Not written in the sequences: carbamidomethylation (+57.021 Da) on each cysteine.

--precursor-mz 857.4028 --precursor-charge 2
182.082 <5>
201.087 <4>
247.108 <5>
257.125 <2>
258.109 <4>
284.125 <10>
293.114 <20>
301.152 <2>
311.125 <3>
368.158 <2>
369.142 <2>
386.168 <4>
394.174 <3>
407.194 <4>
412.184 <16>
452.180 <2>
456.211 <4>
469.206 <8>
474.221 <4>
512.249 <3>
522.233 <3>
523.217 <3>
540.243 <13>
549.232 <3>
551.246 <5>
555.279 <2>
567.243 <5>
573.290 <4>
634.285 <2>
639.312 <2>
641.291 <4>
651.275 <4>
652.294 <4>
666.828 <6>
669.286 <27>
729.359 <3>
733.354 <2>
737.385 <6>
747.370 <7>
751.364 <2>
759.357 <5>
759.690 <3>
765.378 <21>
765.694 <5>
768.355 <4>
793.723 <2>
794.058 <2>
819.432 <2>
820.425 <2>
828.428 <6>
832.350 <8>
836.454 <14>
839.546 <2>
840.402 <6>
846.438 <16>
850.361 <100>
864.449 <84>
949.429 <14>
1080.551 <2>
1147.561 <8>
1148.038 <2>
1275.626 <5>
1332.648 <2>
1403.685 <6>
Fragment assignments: y1 (182.082), y2 (311.125), y5 (567.243), y8 (850.361), y9 (949.429), b3 (407.194), b5 (551.246), b6 (652.294), b7 (765.378), b8 (864.449), b11 (1147.561), b12 (1275.626), b13 (1332.648), b13(2+) (666.828), b14 (1403.685), y2-H2O (293.114), y5-H2O (549.232), y8-H2O (832.350), b6-H2O (634.285), b7-H2O (747.370), b8-H2O (846.438), a7 (737.385), a8 (836.454), int(AE) (201.087), int(QGA) (257.125), int(EQ) (258.109), int(PGE) (284.125), int(EQGA) (386.168), int(PGEQ) (412.184), int(PGEQG) (469.206), int(PGEQGA) (540.243)
Assignment: KYDGSTIVPGEQGAEY (99%)
Modifications: none
Molecular formula: C75H112N18O28
Error: +1.0 ppm
Explained intensity: 76%
From protein: Coactosin-like protein (COTL1, Q14019)
Protein positions: 30-45
Measured neutral mass: 1712.791 Da
Residues the ladder does not order: K1-D3, G4-S5, P9-E11

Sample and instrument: The sample originates from Homo sapiens. Experimental condition: method: Orbitrap Fusion Lumos, chymotrypsin digest, EThcD. Digestion: chymotrypsin. Fragmentation by HCD.